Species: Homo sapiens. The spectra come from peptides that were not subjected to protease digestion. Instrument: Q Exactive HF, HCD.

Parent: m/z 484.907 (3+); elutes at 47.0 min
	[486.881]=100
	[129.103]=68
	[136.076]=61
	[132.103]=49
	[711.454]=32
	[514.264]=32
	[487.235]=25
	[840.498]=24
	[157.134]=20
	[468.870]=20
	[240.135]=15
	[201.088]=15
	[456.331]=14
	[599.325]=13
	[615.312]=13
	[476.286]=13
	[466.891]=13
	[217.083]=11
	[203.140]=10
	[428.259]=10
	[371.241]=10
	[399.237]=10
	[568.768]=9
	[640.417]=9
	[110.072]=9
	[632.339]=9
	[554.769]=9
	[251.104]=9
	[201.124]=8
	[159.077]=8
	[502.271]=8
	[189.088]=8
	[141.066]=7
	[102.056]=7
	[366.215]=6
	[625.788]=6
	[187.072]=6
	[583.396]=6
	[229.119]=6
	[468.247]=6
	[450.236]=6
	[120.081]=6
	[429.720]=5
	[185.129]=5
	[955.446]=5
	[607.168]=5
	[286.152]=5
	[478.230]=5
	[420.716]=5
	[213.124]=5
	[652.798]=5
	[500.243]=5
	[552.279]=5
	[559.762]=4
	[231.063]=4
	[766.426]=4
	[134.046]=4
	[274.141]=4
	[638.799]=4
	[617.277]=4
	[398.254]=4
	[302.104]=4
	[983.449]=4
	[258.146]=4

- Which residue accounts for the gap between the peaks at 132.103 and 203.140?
  The step is 71.037; alanine (A) has residue mass 71.037 and matches it.

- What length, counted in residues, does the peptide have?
  Residue count: 12.

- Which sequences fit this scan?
  REIDTKDDYNAL (firm)

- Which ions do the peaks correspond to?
  102.056 is Imm-E, 132.103 is y1+, 136.076 is Imm-Y, 185.129 is y2-H2O+, 203.140 is y2+, 286.152 is b2+, 371.241 is a3+, 399.237 is b3+, 420.716 is b7-H2O++, 429.720 is b7++, 478.230 is b8-H2O++, 487.235 is b8++, 514.264 is b4+, 559.762 is b9-H2O++, 568.768 is b9++, 615.312 is b5+, 617.277 is b10-NH3++, 625.788 is b10++, 652.798 is b11-NH3++, 955.446 is b8-H2O+
Further peaks fit a co-eluting peptide: KEAGPVVRL (2+), giving 258.146 is b2+, 583.396 is y5+, 640.417 is y6+, 711.454 is y7+, 840.498 is y8+